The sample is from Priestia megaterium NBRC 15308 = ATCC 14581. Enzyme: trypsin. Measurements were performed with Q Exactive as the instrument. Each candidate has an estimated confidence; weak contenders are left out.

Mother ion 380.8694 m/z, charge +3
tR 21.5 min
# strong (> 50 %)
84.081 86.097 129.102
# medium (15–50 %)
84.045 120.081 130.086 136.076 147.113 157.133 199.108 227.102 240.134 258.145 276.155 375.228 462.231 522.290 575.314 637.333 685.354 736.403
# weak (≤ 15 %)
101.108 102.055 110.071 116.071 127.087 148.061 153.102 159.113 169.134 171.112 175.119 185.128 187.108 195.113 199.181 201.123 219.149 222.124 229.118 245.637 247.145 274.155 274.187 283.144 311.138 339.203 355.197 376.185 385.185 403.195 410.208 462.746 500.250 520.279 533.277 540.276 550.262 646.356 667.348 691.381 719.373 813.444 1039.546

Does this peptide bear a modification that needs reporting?
No, none to report.

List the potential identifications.
TPEKYFVEK
Est. probability: 0.99
Alternative assignments: none

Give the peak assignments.
84.045	immonium E-H2O
84.081	immonium K-NH3
101.108	immonium K
102.055	immonium E
120.081	immonium F
129.102	y1-H2O
130.086	y1-NH3
136.076	immonium Y
147.113	y1
171.112	a2
199.108	b2
258.145	y2-H2O
276.155	y2
355.197	int(PEK)
376.185	int(FVE)
410.208	int(YFV)
462.746	y7-H2O^2+
520.279	y8^2+
522.290	y4
667.348	y5-H2O
685.354	y5
813.444	y6
1039.546	y8

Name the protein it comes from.
DNA-directed RNA polymerase subunit beta' (rpoC, A0A0B6AHY8), residues 590 to 598.

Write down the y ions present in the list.
y1, y2, y4, y5, y6 and y8.